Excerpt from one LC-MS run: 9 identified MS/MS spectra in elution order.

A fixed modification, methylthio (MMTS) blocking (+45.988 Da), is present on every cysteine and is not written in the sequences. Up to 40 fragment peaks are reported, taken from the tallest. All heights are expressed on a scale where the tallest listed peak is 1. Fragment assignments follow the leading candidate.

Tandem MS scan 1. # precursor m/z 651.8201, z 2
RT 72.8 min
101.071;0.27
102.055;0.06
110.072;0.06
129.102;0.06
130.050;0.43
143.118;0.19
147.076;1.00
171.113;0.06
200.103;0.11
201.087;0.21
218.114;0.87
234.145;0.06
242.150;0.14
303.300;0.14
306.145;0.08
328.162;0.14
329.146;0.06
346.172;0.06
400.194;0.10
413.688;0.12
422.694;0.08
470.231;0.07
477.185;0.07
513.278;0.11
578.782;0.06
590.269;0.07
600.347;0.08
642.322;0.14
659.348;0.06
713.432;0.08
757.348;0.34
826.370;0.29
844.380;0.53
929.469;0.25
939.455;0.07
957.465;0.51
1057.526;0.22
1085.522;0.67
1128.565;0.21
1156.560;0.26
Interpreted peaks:
147.076	y1
218.114	y2
1085.522	b9
844.380	b7
957.465	b8
130.050	y1-17
757.348	b6
826.370	b7-18
101.071	imm. Q
1156.560	b10
929.469	a8
1057.526	a9
1128.565	a10
201.087	y2-17
642.322	b5
242.150	internal LQ
328.162	y3-18
413.688	b7-18(2+)
513.278	b4
200.103	y2-18
400.194	b3
422.694	b7(2+)
939.455	b8-18
470.231	b8-18(2+)
329.146	y3-17
578.782	b10(2+)
346.172	y3
102.055	imm. E
Proposed sequence: RQDLEDSLQAQ
Match confidence: confident
Intensity explained: 88%
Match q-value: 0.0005
Measured neutral mass: 1301.626 Da

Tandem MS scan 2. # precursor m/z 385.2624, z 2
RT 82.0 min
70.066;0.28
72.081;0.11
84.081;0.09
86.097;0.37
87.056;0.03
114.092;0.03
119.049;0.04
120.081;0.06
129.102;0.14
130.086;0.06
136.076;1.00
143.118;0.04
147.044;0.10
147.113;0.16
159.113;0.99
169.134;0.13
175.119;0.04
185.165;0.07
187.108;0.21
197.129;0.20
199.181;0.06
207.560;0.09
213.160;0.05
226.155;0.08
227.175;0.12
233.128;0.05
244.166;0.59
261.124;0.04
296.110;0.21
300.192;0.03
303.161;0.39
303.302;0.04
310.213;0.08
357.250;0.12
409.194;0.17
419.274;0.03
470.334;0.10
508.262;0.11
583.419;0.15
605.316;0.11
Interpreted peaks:
159.113	a2
244.166	y2
86.097	imm. L/I
70.066	imm. P
187.108	b2
147.113	y1
583.419	y5
129.102	y1-18
227.175	internal IL
357.250	y3
72.081	imm. V
470.334	y4
84.081	imm. K-17
226.155	y2-18
185.165	internal VI-28
199.181	internal IL-28
130.086	y1-17
213.160	internal VI
300.192	b3
Proposed sequence: SVILLPK
Match confidence: confident
Intensity explained: 56%
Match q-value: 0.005
Measured neutral mass: 768.510 Da

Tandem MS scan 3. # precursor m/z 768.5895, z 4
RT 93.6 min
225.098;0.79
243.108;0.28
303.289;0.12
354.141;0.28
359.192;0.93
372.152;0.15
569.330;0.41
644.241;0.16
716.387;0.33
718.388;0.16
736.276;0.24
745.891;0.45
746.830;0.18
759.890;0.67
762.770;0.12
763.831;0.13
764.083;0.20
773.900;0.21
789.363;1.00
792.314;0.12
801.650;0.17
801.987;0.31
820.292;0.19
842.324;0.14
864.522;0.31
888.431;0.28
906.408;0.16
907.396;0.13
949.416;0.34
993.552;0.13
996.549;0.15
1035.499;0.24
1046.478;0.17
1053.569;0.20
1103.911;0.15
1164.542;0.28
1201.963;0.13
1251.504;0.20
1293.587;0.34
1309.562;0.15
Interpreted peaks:
359.192	y3
225.098	b2
569.330	y5
949.416	y27(3+)
716.387	y13(2+)
864.522	y8
801.987	b23(3+) M+1
354.141	b3
736.276	b21(3+)
773.900	y14(2+)
1251.504	b24(2+)
764.083	p-17(4+)
820.292	b16(2+)
801.650	b23(3+)
1046.478	y19(2+)
644.241	b19(3+)
906.408	y26(3+)
1103.911	b21(2+)
842.324	b9
1201.963	b23(2+)
993.552	y9
763.831	p-18(4+)
762.770	b15(2+)
Proposed sequence: SHETDGGSAHGDEEDDGPHFEPVVPLPDK as its M+1 isotope
Match confidence: probable
Intensity explained: 56%
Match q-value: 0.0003
Measured neutral mass: 3070.329 Da (M+1 peak)

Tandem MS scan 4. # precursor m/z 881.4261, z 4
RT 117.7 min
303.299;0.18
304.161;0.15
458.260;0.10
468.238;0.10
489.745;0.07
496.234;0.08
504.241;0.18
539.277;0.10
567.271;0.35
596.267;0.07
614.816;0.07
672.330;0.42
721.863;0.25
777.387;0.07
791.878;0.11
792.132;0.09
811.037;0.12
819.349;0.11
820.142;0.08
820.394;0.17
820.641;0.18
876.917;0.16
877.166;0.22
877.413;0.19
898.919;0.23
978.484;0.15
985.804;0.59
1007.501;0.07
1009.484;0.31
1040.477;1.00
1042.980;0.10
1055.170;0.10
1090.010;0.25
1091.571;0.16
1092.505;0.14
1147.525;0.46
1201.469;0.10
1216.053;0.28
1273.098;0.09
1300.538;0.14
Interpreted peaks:
1040.477	y18(2+)
985.804	y26(3+)
1147.525	y20(2+)
672.330	b12(2+)
567.271	b5
1009.484	y27(3+)
1216.053	y21(2+)
1090.010	y19(2+)
721.863	b13(2+)
898.919	y15(2+)
877.166	p-17(4+) M+1
877.413	p-17(4+) M+2
504.241	y4
820.641	y29(4+) M+2
820.394	y29(4+) M+1
1091.571	b10
876.917	p-17(4+)
304.161	y2
978.484	b9
811.037	y21(3+)
819.349	y7
468.238	a4
539.277	a5
1055.170	y28(3+)
820.142	y29(4+)
496.234	b4
614.816	b11(2+)
596.267	y10(2+)
489.745	b9(2+)
Proposed sequence: MLNHAPSVQIHDVPADLLTYDRTDEADAEER as its M+1 isotope
Match confidence: probable
Intensity explained: 85%
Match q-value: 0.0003
Measured neutral mass: 3521.675 Da (M+1 peak)

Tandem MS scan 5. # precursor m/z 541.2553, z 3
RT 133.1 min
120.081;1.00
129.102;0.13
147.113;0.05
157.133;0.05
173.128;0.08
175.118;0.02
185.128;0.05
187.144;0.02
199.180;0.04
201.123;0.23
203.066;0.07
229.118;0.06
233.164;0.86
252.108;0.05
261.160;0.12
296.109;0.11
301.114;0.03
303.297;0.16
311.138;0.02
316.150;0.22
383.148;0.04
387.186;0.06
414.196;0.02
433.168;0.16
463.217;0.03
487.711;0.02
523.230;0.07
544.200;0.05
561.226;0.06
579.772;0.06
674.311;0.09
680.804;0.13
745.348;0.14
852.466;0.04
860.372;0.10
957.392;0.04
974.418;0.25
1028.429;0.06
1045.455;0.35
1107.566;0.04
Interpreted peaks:
120.081	imm. F
233.164	a2
1045.455	y9
974.418	y8
201.123	internal IS
316.150	internal ISD
433.168	y3
745.348	y6
680.804	y12(2+)
129.102	y1-18
261.160	b2
296.109	y2
860.372	y7
674.311	y5
173.128	internal IS-28
203.066	internal SD
523.230	y9(2+)
561.226	y4
579.772	y10(2+)
229.118	internal DI
387.186	internal SDIA
1028.429	y9-17
157.133	internal IA-28
147.113	y1
544.200	y4-17
185.128	internal IA
957.392	y8-17
463.217	b4
301.114	internal AND
487.711	y8(2+)
414.196	internal DIAN
Proposed sequence: FISDIANDALQHCK as its M+1 isotope
Match confidence: confident
Intensity explained: 91%
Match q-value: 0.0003
Measured neutral mass: 1620.744 Da (M+1 peak)

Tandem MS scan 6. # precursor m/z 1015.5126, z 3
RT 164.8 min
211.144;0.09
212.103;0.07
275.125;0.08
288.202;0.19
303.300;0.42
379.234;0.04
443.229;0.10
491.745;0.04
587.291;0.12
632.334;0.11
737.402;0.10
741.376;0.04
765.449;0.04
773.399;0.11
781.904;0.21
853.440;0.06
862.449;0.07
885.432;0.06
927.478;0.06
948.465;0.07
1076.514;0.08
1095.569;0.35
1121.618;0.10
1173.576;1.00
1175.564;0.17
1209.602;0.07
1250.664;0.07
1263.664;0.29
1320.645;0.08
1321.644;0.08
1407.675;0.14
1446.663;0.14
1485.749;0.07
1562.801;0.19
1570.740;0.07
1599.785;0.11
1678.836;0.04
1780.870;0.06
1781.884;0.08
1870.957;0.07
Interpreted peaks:
1173.576	y11
1095.569	b10
1263.664	b12
288.202	y2
1407.675	y13
587.291	y11(2+)
632.334	b12(2+)
737.402	b14(2+)
211.144	internal PL
1321.644	y12 M+1
275.125	b2
1781.884	y16 M+1
1076.514	y10
1320.645	y12
862.449	b16(2+)
1870.957	b17
1570.740	y14
948.465	y8
885.432	b8
853.440	b16-18(2+)
927.478	b17-17(2+)
1780.870	y16
379.234	internal PLPA
491.745	b9(2+)
741.376	b6
Proposed sequence: HHPQQLSGPLPAPLYSFPGASCPVLDLR as its M+1 isotope
Match confidence: probable
Intensity explained: 64%
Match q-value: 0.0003
Measured neutral mass: 3043.516 Da (M+1 peak)

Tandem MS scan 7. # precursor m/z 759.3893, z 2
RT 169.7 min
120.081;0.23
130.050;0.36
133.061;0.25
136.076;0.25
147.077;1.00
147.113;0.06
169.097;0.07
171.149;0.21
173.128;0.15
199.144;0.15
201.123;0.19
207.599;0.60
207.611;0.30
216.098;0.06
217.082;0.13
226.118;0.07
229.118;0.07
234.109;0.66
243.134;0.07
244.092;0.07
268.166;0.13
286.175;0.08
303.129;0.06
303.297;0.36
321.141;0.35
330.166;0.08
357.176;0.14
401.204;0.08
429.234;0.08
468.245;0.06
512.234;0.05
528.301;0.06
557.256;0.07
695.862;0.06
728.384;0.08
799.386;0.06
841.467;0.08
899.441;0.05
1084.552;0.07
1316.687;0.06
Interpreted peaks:
147.077	y1
234.109	y2
130.050	y1-17
321.141	y3
171.149	a2
201.123	internal SL
173.128	internal SL-28
199.144	b2
357.176	internal LQD
217.082	y2-17
268.166	b3-18
286.175	b3
728.384	b7
841.467	b8
429.234	internal VSLE
330.166	internal SLE
401.204	internal SLEA
244.092	internal QD
229.118	internal DI
243.134	internal LE
1084.552	b10
216.098	y2-18
528.301	b5
303.129	y3-18
Proposed sequence: VVSLEAELQDISSQ
Match confidence: confident
Intensity explained: 63%
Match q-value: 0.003
Measured neutral mass: 1516.764 Da

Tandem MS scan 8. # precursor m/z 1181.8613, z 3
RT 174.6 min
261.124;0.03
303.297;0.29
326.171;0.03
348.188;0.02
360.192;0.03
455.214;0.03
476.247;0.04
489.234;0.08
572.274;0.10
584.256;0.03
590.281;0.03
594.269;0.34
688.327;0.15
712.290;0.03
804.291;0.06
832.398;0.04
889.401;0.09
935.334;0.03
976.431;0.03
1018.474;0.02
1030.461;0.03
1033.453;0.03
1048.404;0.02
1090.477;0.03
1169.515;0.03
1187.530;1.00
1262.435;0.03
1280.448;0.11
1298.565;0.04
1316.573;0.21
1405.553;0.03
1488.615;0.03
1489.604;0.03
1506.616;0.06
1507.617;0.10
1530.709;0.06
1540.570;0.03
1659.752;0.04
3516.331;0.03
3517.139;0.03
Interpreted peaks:
1187.530	y15
594.269	y15(2+)
1316.573	y16
688.327	y8
1507.617	b13 M+1
889.401	y11
1506.616	b13
1530.709	y18
476.247	y6
1298.565	y16-18
1659.752	y19
1030.461	b9
455.214	internal PLDE
326.171	internal PLD
584.256	internal PLDEE
976.431	y12
1169.515	y15-18
1488.615	b13-18
1090.477	y14
1033.453	y13
348.188	y4
Proposed sequence: LIPLDEECAMDETP(ox)YVETLEPGGSGGSPDGAGGSK as its M+3 isotope
Match confidence: probable
Intensity explained: 70%
Measured neutral mass: 3542.562 Da (M+3 peak)

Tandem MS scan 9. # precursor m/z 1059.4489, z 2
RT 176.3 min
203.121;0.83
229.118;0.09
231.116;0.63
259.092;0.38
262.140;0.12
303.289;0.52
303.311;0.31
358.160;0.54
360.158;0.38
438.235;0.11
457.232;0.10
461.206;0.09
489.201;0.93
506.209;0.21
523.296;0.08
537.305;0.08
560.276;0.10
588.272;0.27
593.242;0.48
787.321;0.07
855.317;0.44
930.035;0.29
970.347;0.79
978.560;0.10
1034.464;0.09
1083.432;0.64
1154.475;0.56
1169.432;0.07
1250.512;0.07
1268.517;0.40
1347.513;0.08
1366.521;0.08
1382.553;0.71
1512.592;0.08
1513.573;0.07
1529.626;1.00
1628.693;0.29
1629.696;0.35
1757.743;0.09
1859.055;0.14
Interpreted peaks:
1529.626	y13
489.201	b4
203.121	a2
970.347	y8
1382.553	y12
1083.432	y9
231.116	b2
1154.475	y10
358.160	internal VEE
593.242	y5
855.317	y7
1268.517	y11
259.092	internal EE
360.158	b3
1629.696	y14 M+1
1628.693	y14
588.272	b5
506.209	y4
262.140	y2
560.276	a5
457.232	internal VEEV
461.206	a4
1757.743	y15
229.118	internal VE
1034.464	b9
1512.592	y13-17
1250.512	y11-18
Proposed sequence: MVEEVFNNAIDCLSDEDK as its M+1 isotope
Match confidence: confident
Intensity explained: 84%
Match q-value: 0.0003
Measured neutral mass: 2116.883 Da (M+1 peak)

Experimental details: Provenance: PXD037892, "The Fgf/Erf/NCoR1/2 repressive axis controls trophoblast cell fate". The sample was sourced from Mus musculus. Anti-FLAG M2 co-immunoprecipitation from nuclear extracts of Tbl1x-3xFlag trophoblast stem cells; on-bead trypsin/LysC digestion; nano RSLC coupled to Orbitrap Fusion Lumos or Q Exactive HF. Experimental condition: strain: TSGFP trophoblast stem cell line; material: trophoblast stem cells; genotype: Tbl1x-3xFlag overexpression; treatment: PD0325901; dose: 3 µM; extract: anti-FLAG co-immunoprecipitation of nuclear extract, on-bead digest; method: Q Exactive HF. For digestion, trypsin was used. Fragmentation: HCD.